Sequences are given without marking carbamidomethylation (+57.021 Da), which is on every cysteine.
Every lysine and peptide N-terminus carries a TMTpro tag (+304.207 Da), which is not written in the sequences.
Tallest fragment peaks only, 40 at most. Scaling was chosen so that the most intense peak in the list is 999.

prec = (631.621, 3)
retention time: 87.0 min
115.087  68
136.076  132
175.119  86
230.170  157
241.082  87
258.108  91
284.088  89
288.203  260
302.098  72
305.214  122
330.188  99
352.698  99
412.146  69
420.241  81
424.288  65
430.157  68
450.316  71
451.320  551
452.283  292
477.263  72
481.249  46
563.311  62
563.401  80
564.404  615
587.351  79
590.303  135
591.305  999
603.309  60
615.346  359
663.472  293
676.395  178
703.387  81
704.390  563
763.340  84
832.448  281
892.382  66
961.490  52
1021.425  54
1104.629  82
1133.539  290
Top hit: FYPCEECAEDLR
ID confidence: 0.99
PTMs: only the fixed ones
Elemental formula: C75[13C]7H122N18[15N]2O27S2
Explained intensity: 23%
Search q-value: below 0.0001
From protein: FAD-linked sulfhydryl oxidase ALR (GFER, P55789)
Protein positions: 139-150
Residues whose order the peaks leave open: P3-C4, A8-D10
Assignments:
115.087  68 "unknown"
136.076  132 "imm. Y"
175.119  86 "y1"
230.170  157 "unknown"
241.082  87 "unknown"
258.108  91 "unknown"
284.088  89 "unknown"
288.203  260 "y2"
302.098  72 "unknown"
305.214  122 "whole tag"
330.188  99 "unknown"
352.698  99 "unknown"
412.146  69 "unknown"
420.241  81 "unknown"
424.288  65 "a1"
430.157  68 "unknown"
450.316  71 "unknown"
451.320  551 "unknown"
452.283  292 "b1"
477.263  72 "unknown"
481.249  46 "unknown"
563.311  62 "unknown"
563.401  80 "unknown"
564.404  615 "unknown"
587.351  79 "a2"
590.303  135 "unknown"
591.305  999 "unknown"
603.309  60 "y5"
615.346  359 "b2"
663.472  293 "unknown"
676.395  178 "unknown"
703.387  81 "unknown"
704.390  563 "unknown"
763.340  84 "y6"
832.448  281 "unknown"
892.382  66 "y7"
961.490  52 "unknown"
1021.425  54 "y8"
1104.629  82 "unknown"
1133.539  290 "unknown"
Likely also present: DGNIQEGDVVLK [z=3] - y1 451.320, b2 477.263, y2 564.404, b3 591.305, y3 663.472, b4 704.390, b5 832.448, b6 961.490, b8 1133.539

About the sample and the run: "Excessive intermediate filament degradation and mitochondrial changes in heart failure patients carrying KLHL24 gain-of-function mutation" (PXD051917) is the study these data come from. Organism of origin: Homo sapiens. Peptides were generated by digestion with trypsin. MS instrument: Orbitrap Exploris 480 | fragmentation: HCD.